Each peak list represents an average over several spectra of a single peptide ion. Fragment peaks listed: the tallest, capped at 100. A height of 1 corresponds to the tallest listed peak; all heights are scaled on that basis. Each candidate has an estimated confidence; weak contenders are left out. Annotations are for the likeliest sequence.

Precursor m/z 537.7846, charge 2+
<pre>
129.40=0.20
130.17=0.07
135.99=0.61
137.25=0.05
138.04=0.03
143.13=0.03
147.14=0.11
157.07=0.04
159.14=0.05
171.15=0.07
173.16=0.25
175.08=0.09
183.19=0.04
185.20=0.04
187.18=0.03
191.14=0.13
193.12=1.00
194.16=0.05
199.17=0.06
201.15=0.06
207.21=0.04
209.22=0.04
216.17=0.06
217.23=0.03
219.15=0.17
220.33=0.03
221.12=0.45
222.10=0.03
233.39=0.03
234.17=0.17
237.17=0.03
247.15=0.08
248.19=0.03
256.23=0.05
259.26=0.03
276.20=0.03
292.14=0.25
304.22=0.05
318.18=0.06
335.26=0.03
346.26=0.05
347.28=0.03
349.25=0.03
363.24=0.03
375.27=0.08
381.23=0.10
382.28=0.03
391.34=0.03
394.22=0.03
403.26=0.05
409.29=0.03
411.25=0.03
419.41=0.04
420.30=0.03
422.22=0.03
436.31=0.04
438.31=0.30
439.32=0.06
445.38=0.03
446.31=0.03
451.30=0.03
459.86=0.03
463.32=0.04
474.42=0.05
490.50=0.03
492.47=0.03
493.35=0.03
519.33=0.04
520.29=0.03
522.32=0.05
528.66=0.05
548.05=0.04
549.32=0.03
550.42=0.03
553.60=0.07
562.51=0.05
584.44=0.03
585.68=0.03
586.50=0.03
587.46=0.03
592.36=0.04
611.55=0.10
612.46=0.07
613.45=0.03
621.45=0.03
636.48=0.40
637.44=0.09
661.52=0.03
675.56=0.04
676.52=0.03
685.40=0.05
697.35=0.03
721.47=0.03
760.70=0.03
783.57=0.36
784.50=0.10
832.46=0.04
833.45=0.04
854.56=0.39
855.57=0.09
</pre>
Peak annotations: y1 +K = 147.14 | y2 +S = 234.17 | y3 +F = 381.23 | y4 +G = 438.31 | y6 +VV = 636.48 | y7 +F = 783.57 | y8 +A = 854.56 | b2 +GY = 221.12 | b3 +A = 292.14 | y2-H2O = 216.17 | y3-H2O = 363.24 | y5-H2O = 519.33 | a2 = 193.12 | a4 = 411.25 | immonium Y = 135.99 | y3 iso1 = 382.28 | y7 iso1 = 784.50 | y8 iso1 = 855.57
What it could be:
  GYAFVVGFSK (prob. 99%)
PTMs: none; Elemental formula: C53H75N11O13; Theoretical neutral mass: 1073.5546 Da; Intensity explained: 53%

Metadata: Sample source (organism): Zea mays. Peptides were fragmented with HCD. Fragments were measured at unit resolution, so match them within 0.5 m/z.